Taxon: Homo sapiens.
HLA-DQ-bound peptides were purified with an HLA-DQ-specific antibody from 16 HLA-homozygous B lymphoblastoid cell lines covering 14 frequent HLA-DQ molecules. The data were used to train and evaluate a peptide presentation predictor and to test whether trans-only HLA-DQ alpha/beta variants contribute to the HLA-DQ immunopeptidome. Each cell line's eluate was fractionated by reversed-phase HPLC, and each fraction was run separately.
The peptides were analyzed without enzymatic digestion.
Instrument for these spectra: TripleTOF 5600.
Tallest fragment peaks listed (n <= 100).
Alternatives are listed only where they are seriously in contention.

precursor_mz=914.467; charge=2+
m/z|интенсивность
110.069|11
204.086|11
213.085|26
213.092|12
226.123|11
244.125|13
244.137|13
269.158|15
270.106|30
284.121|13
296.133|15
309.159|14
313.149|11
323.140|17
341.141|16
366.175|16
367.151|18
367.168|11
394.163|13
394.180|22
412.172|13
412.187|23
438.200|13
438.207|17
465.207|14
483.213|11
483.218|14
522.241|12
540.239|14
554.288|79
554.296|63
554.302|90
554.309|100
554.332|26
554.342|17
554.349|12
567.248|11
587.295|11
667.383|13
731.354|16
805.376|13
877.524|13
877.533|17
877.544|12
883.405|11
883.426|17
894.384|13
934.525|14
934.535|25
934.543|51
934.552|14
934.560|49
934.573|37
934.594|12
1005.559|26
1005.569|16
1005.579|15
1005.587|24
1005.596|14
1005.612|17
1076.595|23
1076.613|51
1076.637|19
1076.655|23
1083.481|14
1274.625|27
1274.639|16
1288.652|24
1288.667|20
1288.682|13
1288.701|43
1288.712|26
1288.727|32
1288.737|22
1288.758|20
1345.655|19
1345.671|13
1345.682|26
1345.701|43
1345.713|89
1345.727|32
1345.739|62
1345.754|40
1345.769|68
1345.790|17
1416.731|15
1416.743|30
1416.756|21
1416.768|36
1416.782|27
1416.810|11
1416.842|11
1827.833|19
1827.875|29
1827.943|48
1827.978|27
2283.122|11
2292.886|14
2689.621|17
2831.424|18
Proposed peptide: AGPDAAGPDAAGPLLPGRPQ
Reliability: 0.99
Modified residues: none
Molecular formula: C79H126N24O26
Theoretical neutral mass: 1826.9275 Da
Explained intensity: 24%
Bond coverage: 12 of 19
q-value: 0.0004
Taxon: Homo sapiens
Annotation: b3+ at 226.12; y2+ at 244.13; int GPD at 270.11; int PDA at 284.12; a4+ at 313.15; b4-H2O+ at 323.14; b4+ at 341.14; b5-H2O+ at 394.18; b5+ at 412.19; b6-H2O+ at 465.21; b6+ at 483.22; b7-H2O+ at 522.24; b7+ at 540.24; y5+ at 554.30; y6+ at 667.38; y8+ at 877.52; b11+ at 894.38; y9+ at 934.54; y10+ at 1005.59; y11+ at 1076.61; b15+ at 1274.64; y13+ at 1288.70; y14+ at 1345.73; y15+ at 1416.76